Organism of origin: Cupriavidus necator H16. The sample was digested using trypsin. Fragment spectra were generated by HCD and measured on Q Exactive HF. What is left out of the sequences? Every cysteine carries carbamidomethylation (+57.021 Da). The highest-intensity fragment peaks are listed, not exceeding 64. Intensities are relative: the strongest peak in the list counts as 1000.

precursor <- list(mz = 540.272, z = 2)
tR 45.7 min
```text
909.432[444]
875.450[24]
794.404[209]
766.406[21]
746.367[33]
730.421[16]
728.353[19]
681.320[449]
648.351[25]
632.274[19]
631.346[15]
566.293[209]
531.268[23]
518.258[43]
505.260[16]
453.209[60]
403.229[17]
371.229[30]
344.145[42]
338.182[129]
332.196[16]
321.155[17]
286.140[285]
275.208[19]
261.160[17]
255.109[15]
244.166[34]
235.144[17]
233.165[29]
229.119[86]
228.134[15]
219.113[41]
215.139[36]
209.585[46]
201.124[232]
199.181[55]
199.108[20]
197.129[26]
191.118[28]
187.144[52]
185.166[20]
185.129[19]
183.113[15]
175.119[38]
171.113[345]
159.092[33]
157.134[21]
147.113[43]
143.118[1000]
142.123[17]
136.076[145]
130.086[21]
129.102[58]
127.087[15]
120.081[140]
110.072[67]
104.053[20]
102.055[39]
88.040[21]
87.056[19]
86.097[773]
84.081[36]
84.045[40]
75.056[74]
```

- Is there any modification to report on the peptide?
  None to report.

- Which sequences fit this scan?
  GIDIDLDRY
P(correct): 99%

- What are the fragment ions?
  86.10 = L/I immonium, 88.04 = D immonium, 136.08 = Y immonium, 143.12 = a(2), 171.11 = b(2), 201.12 = int ID-CO, 229.12 = int ID, 286.14 = b(3), 321.16 = y(2)-NH3, 338.18 = y(2), 344.15 = int DID, 453.21 = y(3), 531.27 = precursor-H2O++, 566.29 = y(4), 681.32 = y(5), 794.40 = y(6), 909.43 = y(7)

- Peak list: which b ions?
  b2 and b3.

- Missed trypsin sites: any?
  1 (after R8).

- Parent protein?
  DNA-directed RNA polymerase subunit beta (rpoB, Q0K606), residues 1360 to 1368.